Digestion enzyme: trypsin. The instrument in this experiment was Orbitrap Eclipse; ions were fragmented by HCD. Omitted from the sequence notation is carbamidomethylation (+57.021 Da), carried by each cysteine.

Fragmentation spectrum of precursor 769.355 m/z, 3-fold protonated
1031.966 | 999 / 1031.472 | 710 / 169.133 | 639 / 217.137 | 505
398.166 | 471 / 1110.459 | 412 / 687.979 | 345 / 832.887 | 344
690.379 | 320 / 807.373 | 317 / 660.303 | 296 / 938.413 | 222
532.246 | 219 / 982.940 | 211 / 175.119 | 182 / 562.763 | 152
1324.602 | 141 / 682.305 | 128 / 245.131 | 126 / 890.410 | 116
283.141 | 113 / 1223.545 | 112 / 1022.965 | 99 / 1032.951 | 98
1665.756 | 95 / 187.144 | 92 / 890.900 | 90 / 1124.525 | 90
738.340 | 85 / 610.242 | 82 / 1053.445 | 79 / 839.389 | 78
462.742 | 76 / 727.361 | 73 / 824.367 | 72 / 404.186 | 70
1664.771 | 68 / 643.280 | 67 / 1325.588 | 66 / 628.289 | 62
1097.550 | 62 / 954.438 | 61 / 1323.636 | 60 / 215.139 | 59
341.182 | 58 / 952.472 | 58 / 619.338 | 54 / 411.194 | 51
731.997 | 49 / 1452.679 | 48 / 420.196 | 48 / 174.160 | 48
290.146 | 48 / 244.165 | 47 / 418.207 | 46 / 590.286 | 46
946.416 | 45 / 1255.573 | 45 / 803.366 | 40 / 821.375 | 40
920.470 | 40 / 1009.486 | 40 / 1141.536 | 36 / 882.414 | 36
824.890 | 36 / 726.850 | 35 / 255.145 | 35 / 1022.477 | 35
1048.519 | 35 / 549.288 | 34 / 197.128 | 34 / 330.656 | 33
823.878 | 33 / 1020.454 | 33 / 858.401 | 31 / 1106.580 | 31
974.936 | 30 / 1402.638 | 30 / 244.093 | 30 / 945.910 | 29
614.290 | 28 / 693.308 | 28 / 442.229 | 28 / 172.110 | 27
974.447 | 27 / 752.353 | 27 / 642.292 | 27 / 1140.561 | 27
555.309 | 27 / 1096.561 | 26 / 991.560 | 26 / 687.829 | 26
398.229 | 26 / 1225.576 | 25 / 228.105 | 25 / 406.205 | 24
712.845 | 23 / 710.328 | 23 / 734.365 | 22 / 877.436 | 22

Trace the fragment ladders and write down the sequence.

Given a precursor m/z of 769.355 and a charge of 3+, the neutral mass equals 2305.043 Da.

The y-ion series, read from the C-terminus, with a start of 19.018 (water plus a proton):
y1 175.119: +156.101 = R
y2 290.146: +115.027 = D
y3 418.207: +128.061 = Q
y4 532.246: +114.039 = N
y5 660.303: +128.057 = Q
y6 807.373: +147.070 = F
y7 938.413: +131.040 = M
y8 1053.445: +115.032 = D
y9 1110.459: +57.014 = G
y10 1223.545: +113.086 = L/I
y11 1324.602: +101.057 = T
y12 1452.679: +128.077 = K
y14 1664.771: +212.092 = a gap that could be D + P
How far from the last y ion to MH+? 641.28 = an unassigned stretch

b-ion series, N-terminus onward, starting at 1.007 (a proton):
b2 245.131: +244.124 = a gap that could be F + P, or L/I + M
b(n) 642.292: +397.161 = an unassigned stretch

So far the sequence reads [gap 244.124][gap 397.161][gap 212.092]KTLGDMFQNQDR, with masses in place of the unread parts. L stands for leucine or isoleucine, which have the same mass.

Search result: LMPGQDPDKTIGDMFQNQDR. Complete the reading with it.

Gap 244.124 -> LM (244.125)
Gap 397.161 -> PGQD (397.160)
Gap 212.092 -> PD (212.080)
The whole peptide comes to 2305.047 Da, against 2305.043 measured.

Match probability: 99%
Fragment ions:
- 1031.966: y18++ M+1
- 1031.472: y18++
- 217.137: a2
- 398.166: internal-PGQD
- 1110.459: y9
- 687.979: y18+++
- 832.887: y14++
- 807.373: y6
- 660.303: y5
- 938.413: y7
- 532.246: y4
- 982.940: y17++
- 175.119: y1
- 1324.602: y11
- 245.131: b2
- 890.410: y15++
- 283.141: internal-PGQ
- 1223.545: y10
- 1022.965: y18-NH3++
- 187.144: internal-TI-CO
- 610.242: internal-PGQDPD
- 1053.445: y8
- 824.367: y14-NH3++
- 404.186: y6++
- 1664.771: y14
- 643.280: y5-NH3
- 954.438: y16++
- 215.139: internal-TI
- 341.182: internal-PDK
- 1452.679: y12
- 290.146: y2
- 418.207: y3
- 590.286: b11-NH3++
- 946.416: y16-NH3++ M+1
- 726.850: y12++
- 1022.477: y18-H2O++
- 197.128: internal-TI-H2O
- 330.656: y5++
- 823.878: b15++
- 244.093: internal-QD
- 945.910: y16-NH3++
- 442.229: internal-PDKT
- 642.292: b6
- 555.309: internal-PDKTI